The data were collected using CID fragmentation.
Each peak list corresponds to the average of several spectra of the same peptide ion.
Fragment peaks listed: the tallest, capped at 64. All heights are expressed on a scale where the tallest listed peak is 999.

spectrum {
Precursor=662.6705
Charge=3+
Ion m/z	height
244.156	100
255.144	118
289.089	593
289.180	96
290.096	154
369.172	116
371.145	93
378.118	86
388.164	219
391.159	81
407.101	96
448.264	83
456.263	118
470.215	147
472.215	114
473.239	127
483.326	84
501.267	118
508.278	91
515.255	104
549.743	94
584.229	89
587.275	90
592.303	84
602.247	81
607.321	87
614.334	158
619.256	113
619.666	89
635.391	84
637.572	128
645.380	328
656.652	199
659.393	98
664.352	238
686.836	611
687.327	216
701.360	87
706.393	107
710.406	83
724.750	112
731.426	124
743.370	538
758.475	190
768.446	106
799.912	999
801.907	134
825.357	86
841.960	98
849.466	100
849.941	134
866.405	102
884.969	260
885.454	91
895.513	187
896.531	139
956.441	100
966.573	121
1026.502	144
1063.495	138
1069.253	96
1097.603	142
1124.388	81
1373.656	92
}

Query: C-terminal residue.
Lysine, symbol K.

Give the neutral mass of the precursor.
Multiplying (m/z − 1.00728) by 3 gives a neutral mass of 1984.990 Da.

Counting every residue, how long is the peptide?
19 residues long.

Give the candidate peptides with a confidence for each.
1. C[Carbamidomethyl]GAVLLC[Carbamidomethyl]DMAHISGLVAAK, high

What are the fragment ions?
289.089 b3, 289.180 y3, 290.096 b3 M+1, 388.164 b4, 407.101 C[Carbamidomethyl]DM internal, 448.264 y9^2, 501.267 b5, 614.334 b6, 645.380 y7, 656.652 precursor-H2O^3, 686.836 y13^2, 687.327 y13^2 M+1, 743.370 y14^2, 758.475 y8, 799.912 y15^2, 849.466 y16^2, 884.969 y17^2, 895.513 y9, 896.531 y9 M+1, 966.573 y10, 1097.603 y11

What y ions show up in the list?
y3, y7, y8, y9, y10, y11, y13, y14, y15, y16 and y17.